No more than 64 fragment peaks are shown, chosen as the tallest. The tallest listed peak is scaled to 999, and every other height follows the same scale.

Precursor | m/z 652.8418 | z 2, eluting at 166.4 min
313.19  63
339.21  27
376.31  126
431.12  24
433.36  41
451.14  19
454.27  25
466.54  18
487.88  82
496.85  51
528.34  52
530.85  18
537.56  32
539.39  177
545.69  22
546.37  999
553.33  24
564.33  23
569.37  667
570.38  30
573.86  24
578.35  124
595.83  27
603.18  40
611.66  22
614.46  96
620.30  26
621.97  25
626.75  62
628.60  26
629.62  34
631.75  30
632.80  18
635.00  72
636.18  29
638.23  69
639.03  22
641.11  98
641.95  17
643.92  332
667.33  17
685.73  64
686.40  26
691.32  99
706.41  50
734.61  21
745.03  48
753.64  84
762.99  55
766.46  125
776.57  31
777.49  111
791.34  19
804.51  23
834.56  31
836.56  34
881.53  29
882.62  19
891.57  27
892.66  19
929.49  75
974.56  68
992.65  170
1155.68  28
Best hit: (+229.16)-LSAIYGGTYM, probability 99%
Modifications: a TMT 6/10/11-plex tag on the N-terminus
Formula: C57[13C]4H94N11[15N]O17S
Calculated mass: 1303.6685 Da
Share of listed intensity explained: 22%
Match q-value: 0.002
Observed mass: 1303.669 Da
Peptide ends: one end was not made by the enzyme
Residues whose order the peaks leave open: L1-A3
Peaks accounted for: y2 (313.19); y5 (528.34); b4 (614.46); parent-H2O 2+ (643.92); y6 (691.32); b5 (777.49); y7 (804.51); b6 (834.56); b7 (891.57); b7 13C (892.66); b8-H2O (974.56); b8 (992.65); b9 (1155.68)

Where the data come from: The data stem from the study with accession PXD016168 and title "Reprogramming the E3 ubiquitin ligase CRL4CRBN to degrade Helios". Source organism: Homo sapiens. Sample details: run type: fraction series; strain: Jurkat; material: cells; health: T-cell acute lymphoblastic leukemia cell line; time: 4 hours; tmt channels: vehicle (DMSO) x3, ALV1 1 µM, ALV2 1 µM; fraction: 22. Cleavage enzyme: trypsin. Note that the data were acquired on Orbitrap Fusion Lumos with CID fragmentation. Fragments were measured at unit resolution, so match them within 0.5 m/z.